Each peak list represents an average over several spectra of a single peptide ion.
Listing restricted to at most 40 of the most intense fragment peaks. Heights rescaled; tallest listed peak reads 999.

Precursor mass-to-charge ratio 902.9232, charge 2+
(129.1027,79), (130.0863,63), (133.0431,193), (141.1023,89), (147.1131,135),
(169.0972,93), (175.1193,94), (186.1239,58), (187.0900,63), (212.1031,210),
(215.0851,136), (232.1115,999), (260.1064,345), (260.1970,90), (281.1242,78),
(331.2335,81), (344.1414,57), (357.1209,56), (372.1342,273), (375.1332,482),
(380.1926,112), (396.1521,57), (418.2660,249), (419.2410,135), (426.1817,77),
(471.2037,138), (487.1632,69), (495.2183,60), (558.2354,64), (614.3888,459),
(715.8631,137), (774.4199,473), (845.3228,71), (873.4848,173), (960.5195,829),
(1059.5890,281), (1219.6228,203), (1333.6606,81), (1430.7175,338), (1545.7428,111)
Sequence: C(+57.02)VDPNC(+57.02)VSVC(+57.02)PVSALK (secure, 99%)
Modified residues: carbamidomethylation on C1, carbamidomethylation on C6 and carbamidomethylation on C10 | Calculated monoisotopic mass: 1803.8318 Da | Share of listed intensity explained: 86% | Cleavages seen: 13 of 15 | Source protein: Hydrogenase-2 operon protein HybA (hybA, P0AAJ8) | Order taken from the database: C1-V2, P11-V12
Assigned peaks:
232.11,a2+
960.52,y9+
375.13,b3+
774.42,y7+
614.39,y6+
260.11,b2+
1430.72,y13+
1059.59,y10+
372.13,PNC(+57.02) internal
418.27,y4+
212.10,PN internal
1219.62,y11+
133.04,a1+
873.48,y8+
471.20,PNC(+57.02)V internal
715.86,y13++
147.11,y1+
1545.74,y14+
260.20,y2+
1333.66,y12+
331.23,y3+
129.10,y1-H2O+
845.32,b7+
487.16,DPNC(+57.02) internal
558.24,PNC(+57.02)VS internal
130.09,y1-NH3+
357.12,b3-H2O+

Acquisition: Sample origin: Escherichia coli. Spectra were acquired by HCD fragmentation.